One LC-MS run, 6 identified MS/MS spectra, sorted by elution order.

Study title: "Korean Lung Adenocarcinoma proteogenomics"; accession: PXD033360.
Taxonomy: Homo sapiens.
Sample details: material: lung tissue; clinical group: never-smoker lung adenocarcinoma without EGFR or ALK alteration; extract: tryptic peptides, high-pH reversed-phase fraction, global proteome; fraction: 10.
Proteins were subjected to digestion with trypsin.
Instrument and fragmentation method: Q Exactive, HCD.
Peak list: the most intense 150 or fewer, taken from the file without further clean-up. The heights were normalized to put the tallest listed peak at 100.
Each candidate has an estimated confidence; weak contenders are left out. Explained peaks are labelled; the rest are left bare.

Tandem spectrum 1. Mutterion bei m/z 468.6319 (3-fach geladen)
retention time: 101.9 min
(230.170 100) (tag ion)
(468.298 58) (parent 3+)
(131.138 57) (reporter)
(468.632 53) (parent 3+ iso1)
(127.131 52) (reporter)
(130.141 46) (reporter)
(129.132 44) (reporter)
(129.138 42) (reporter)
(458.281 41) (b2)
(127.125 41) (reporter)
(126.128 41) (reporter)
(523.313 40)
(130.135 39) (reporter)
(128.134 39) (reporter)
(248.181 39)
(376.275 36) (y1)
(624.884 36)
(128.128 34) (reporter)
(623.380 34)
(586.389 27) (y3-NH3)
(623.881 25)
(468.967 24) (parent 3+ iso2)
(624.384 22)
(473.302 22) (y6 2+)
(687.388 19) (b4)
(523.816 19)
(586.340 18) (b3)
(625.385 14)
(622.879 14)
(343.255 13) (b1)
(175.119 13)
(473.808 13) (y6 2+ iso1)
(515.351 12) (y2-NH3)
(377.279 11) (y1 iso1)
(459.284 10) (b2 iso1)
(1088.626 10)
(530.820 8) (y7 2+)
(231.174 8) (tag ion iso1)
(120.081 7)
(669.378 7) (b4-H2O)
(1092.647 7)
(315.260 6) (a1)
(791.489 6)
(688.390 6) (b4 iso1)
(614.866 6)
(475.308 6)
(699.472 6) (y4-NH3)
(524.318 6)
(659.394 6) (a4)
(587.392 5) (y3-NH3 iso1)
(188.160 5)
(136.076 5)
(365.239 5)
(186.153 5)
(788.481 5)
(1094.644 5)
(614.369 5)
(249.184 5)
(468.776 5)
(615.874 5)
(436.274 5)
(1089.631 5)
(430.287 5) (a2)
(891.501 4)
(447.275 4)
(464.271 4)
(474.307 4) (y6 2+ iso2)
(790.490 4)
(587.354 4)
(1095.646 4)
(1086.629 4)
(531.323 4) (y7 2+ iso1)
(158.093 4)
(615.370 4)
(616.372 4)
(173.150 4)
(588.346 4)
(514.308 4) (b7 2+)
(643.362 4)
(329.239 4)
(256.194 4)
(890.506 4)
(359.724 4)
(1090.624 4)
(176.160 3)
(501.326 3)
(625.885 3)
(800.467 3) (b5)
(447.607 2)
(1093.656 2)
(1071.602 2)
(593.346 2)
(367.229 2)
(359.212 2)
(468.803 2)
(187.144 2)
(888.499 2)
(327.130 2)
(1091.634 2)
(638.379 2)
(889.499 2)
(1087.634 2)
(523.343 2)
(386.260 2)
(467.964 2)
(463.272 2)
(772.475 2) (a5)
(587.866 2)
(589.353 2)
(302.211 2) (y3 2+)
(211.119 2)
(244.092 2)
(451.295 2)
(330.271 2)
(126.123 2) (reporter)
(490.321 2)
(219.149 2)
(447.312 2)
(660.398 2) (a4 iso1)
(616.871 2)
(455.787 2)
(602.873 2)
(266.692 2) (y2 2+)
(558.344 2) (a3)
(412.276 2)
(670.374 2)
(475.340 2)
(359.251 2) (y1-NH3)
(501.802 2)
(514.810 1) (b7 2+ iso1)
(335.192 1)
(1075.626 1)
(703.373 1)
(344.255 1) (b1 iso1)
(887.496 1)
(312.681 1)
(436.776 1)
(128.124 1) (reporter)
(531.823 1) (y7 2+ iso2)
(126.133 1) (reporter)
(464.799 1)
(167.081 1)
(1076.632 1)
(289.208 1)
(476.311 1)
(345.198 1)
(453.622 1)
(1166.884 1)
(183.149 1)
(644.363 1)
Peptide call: [TMT6plex]-LDQTIARK[TMT6plex] at M+1, probability 0.99
Calculated mass: 1401.8709 Da
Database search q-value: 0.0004

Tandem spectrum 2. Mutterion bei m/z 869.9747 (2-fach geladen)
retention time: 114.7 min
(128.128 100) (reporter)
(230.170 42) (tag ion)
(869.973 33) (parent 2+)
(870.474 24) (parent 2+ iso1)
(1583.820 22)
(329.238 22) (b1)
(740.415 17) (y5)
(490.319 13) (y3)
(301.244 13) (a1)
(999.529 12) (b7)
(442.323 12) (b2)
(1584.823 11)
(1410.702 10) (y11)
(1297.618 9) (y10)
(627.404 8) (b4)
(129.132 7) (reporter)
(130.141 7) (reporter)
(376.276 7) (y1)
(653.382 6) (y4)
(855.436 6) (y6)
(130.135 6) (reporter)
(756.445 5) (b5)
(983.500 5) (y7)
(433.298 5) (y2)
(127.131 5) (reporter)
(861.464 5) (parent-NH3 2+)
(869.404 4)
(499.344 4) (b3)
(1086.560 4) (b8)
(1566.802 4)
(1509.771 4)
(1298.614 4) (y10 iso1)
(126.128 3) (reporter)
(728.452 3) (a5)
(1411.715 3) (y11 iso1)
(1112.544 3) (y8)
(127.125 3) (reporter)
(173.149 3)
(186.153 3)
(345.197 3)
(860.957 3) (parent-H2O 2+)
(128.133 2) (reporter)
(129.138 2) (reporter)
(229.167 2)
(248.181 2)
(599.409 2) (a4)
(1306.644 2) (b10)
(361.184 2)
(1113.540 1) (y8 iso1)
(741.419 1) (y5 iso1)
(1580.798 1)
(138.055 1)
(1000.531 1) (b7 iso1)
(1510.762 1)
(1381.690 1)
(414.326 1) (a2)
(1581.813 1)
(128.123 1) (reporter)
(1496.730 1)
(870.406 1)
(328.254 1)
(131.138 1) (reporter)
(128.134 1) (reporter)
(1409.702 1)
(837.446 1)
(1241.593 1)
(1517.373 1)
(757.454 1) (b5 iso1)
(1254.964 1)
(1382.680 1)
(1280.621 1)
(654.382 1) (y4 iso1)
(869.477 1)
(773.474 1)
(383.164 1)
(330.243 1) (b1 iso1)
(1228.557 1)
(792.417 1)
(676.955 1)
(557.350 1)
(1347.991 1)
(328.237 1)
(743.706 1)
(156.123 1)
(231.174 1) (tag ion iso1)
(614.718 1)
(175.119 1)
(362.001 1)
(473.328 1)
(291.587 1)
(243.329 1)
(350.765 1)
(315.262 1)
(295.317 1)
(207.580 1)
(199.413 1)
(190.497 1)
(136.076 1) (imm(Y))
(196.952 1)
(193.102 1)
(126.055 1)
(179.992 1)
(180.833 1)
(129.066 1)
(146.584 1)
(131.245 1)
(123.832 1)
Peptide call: [TMT6plex]-VLGQEQDSYGGK[TMT6plex], probability 0.99
Calculated mass: 1737.9303 Da
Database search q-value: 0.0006

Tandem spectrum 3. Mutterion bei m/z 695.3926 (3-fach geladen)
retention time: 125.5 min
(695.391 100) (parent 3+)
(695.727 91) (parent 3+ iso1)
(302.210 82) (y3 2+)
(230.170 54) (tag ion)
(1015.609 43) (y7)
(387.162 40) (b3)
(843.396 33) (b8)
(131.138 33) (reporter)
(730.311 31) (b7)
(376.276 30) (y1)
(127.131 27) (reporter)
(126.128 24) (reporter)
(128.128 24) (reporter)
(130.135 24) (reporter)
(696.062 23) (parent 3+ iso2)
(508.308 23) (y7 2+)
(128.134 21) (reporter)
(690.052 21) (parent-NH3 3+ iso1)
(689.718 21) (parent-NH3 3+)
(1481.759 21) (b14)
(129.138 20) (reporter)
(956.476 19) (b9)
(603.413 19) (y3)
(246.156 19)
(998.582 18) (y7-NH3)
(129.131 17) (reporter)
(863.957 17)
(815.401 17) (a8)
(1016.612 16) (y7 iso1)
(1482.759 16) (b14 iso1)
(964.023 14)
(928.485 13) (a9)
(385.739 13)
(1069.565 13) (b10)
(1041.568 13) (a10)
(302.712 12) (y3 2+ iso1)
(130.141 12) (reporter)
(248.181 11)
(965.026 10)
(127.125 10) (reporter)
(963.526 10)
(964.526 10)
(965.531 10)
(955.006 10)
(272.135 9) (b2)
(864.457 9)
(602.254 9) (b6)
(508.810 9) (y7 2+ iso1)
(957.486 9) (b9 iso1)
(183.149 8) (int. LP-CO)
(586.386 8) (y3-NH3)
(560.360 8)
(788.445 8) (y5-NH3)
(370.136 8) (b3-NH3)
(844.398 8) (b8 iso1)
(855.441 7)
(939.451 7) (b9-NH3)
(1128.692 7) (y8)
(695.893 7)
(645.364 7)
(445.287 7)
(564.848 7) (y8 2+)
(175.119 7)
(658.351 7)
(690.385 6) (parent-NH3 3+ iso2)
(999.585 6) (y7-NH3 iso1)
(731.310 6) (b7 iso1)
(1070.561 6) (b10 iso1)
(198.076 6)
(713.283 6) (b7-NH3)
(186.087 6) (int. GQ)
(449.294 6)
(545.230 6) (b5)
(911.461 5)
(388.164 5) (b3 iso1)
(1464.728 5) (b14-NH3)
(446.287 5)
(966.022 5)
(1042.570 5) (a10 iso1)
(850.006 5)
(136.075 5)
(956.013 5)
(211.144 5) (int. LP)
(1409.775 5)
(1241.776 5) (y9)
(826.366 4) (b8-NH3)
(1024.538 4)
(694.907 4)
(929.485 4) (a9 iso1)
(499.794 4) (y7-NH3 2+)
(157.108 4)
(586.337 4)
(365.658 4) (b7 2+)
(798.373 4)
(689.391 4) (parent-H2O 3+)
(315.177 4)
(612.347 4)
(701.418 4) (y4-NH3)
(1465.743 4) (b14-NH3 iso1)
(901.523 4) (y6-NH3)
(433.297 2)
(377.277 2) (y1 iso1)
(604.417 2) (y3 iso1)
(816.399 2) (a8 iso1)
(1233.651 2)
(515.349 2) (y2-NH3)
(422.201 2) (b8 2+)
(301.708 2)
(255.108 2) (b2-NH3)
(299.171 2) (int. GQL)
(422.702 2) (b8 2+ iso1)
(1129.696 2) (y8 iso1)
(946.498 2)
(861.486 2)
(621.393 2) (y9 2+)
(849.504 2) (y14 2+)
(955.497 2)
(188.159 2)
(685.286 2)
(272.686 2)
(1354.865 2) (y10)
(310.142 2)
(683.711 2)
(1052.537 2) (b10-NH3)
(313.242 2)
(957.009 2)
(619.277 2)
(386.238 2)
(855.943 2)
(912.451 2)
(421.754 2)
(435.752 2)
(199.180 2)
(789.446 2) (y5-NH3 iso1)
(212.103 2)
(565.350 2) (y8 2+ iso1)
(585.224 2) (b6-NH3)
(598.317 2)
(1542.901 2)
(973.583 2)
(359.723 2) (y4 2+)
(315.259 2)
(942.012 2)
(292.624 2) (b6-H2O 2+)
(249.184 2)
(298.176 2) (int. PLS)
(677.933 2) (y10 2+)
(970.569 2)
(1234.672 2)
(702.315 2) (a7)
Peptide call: RDDGTGQLLLPLSDARK[TMT6plex], probability 0.99
Calculated mass: 2083.1589 Da
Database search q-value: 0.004

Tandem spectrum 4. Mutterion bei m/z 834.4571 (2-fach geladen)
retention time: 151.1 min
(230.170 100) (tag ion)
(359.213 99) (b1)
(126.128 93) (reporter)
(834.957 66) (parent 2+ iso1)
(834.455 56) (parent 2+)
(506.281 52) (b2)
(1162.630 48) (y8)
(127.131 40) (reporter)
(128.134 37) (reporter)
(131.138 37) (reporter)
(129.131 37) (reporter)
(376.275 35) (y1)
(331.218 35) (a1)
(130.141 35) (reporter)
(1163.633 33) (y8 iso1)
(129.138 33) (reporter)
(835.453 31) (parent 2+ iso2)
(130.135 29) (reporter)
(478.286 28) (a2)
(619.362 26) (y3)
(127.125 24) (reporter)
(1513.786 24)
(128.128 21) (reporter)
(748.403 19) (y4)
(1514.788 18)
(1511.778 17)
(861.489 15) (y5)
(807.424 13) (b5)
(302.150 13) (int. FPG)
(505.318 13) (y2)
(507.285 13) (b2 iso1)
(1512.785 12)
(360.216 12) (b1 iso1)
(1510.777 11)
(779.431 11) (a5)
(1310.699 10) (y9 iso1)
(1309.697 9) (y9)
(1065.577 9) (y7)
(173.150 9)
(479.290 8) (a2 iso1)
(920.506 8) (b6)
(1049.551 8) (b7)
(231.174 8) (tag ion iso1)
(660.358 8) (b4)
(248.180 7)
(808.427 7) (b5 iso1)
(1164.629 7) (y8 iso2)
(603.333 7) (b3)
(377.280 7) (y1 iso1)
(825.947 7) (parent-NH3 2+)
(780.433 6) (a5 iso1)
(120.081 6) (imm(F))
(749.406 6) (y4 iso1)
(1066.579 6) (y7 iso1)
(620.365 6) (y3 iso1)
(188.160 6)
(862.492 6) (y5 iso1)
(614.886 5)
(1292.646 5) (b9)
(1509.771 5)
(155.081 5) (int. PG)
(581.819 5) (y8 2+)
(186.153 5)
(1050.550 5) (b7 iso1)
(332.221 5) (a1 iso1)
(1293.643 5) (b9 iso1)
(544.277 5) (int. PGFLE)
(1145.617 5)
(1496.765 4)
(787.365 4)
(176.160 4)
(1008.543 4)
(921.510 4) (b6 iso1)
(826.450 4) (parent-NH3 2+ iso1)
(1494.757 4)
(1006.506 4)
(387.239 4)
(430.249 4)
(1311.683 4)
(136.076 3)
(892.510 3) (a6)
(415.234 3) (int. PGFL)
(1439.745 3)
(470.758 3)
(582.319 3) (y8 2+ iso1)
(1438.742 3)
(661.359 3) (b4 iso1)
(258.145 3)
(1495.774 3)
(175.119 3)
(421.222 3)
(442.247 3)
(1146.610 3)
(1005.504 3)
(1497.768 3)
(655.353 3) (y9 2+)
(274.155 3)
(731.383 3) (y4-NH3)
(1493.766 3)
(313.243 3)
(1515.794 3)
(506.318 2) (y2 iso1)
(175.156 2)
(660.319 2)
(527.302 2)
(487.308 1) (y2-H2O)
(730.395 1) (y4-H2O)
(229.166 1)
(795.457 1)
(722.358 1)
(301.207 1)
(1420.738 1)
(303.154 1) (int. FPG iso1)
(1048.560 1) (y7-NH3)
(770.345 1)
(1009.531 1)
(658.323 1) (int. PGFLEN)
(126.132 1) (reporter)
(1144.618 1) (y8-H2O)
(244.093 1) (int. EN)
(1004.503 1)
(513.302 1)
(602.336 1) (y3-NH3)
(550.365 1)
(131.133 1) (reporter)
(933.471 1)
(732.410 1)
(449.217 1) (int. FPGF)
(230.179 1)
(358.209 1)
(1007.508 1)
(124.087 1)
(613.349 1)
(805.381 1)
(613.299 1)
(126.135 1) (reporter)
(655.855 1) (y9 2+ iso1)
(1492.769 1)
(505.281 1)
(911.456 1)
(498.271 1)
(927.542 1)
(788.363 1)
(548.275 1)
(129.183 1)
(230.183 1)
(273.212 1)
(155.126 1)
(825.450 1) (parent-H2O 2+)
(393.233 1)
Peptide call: [TMT6plex]-EFPGFLENQ[Deamidated]K[TMT6plex], probability 0.99
Calculated mass: 1666.8972 Da
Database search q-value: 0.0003

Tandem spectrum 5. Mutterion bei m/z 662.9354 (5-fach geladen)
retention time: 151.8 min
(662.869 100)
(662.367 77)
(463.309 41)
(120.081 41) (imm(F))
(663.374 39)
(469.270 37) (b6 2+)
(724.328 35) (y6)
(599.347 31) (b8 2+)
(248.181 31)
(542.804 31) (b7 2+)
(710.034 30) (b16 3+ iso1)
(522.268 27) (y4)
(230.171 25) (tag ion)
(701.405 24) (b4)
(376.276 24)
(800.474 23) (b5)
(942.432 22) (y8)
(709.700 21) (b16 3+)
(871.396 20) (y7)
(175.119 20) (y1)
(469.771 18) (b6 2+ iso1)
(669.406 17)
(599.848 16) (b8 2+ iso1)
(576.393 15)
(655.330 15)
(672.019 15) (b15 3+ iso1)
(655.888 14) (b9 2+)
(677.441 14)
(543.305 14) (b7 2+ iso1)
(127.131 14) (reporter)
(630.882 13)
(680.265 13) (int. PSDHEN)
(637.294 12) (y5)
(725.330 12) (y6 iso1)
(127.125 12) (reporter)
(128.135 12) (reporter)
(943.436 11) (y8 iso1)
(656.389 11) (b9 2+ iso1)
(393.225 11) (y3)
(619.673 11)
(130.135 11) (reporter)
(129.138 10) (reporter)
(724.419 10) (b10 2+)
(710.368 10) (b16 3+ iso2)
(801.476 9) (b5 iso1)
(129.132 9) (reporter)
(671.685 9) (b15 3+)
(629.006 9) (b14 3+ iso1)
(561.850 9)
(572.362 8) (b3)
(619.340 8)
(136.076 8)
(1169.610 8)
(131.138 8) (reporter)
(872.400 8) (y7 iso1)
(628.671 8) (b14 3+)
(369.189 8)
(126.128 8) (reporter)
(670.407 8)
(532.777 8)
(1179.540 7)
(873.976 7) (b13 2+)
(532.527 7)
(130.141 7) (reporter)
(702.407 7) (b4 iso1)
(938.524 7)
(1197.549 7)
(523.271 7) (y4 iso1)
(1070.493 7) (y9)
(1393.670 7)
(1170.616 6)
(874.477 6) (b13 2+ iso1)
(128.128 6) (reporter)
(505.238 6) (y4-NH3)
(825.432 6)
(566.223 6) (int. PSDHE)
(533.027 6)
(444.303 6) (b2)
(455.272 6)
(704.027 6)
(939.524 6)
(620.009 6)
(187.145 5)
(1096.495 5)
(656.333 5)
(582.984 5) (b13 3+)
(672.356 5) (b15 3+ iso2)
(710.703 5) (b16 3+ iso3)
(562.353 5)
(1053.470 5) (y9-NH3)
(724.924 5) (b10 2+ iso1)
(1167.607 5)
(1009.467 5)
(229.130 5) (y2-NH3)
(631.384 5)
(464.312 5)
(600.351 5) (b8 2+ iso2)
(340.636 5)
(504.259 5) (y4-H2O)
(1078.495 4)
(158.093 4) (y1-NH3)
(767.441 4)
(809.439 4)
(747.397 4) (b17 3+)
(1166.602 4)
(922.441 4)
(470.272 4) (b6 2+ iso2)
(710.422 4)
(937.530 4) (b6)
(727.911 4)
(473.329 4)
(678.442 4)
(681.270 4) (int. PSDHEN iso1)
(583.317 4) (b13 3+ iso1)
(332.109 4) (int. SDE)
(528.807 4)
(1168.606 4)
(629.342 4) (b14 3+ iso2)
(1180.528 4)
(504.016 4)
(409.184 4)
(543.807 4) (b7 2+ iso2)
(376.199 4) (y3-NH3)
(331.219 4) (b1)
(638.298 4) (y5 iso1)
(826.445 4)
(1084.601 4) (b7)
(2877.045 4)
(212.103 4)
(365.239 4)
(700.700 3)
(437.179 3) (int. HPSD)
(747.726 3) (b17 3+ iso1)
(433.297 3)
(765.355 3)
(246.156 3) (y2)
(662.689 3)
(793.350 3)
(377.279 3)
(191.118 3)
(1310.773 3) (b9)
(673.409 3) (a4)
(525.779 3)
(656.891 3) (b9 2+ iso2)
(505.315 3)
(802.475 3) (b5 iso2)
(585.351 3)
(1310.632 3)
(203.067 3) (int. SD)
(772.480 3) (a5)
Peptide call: [TMT6plex]-TLQEVHFLLHPSDHENIQAFSDEFAR at M+1, probability 0.98
Calculated mass: 3308.6417 Da
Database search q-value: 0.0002

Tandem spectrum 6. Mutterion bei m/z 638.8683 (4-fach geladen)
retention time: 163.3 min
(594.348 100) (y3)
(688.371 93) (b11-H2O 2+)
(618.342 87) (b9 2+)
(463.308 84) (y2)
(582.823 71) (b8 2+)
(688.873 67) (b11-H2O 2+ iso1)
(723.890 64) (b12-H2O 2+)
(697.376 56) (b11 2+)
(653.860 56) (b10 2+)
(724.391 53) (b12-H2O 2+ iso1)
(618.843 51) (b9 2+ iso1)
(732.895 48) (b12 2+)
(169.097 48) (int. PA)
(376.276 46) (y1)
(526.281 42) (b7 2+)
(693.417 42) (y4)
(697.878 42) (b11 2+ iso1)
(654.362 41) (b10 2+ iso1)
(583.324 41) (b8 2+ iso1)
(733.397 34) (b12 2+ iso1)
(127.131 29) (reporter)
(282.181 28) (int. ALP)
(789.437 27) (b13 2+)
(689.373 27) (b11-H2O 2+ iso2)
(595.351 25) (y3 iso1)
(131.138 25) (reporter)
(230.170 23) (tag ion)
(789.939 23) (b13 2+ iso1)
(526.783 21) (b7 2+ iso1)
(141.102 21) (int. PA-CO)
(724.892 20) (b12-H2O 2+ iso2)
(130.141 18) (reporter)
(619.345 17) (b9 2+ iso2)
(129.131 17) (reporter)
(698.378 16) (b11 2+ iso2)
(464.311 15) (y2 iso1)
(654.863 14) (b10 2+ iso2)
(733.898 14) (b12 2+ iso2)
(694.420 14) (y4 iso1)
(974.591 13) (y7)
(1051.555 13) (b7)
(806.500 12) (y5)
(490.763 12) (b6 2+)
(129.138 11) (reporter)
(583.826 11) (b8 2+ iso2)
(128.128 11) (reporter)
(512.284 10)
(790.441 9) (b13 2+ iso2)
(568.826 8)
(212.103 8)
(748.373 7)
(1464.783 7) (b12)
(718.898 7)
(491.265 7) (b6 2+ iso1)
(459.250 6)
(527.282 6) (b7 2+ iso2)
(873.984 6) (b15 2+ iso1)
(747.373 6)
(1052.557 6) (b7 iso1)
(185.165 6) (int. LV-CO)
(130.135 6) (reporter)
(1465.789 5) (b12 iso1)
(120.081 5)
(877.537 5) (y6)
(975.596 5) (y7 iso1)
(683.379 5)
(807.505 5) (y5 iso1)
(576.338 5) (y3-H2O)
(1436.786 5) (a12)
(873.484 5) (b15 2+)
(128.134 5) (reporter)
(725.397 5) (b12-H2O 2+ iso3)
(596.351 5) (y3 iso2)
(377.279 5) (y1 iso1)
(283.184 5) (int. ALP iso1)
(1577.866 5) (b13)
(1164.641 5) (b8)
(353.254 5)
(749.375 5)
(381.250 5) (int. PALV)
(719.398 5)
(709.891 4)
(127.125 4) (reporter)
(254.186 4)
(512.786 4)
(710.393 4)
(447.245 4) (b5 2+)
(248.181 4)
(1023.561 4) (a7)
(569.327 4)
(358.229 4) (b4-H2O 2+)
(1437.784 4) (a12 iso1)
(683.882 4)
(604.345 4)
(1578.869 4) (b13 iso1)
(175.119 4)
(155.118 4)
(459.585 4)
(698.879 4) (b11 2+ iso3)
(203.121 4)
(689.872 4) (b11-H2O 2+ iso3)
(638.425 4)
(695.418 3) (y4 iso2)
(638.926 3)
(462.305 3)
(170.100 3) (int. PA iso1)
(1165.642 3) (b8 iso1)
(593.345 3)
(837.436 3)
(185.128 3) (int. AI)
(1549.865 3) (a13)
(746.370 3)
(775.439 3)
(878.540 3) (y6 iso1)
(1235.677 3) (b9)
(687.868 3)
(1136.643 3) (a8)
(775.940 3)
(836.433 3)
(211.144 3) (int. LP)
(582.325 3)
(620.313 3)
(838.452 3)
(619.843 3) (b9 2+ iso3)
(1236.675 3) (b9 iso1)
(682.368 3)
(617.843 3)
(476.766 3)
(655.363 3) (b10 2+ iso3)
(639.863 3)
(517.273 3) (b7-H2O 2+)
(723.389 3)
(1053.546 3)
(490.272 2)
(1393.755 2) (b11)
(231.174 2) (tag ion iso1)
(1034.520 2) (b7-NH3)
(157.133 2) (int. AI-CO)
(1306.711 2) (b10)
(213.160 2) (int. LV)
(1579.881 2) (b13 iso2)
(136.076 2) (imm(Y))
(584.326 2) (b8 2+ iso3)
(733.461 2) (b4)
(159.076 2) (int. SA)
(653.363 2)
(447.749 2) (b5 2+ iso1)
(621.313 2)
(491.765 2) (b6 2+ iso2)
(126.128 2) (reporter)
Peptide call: [TMT6plex]-RYAIC[Carbamidomethyl]SALAASALPALVMSK[TMT6plex] at M+1, probability 0.99
Calculated mass: 2550.4432 Da
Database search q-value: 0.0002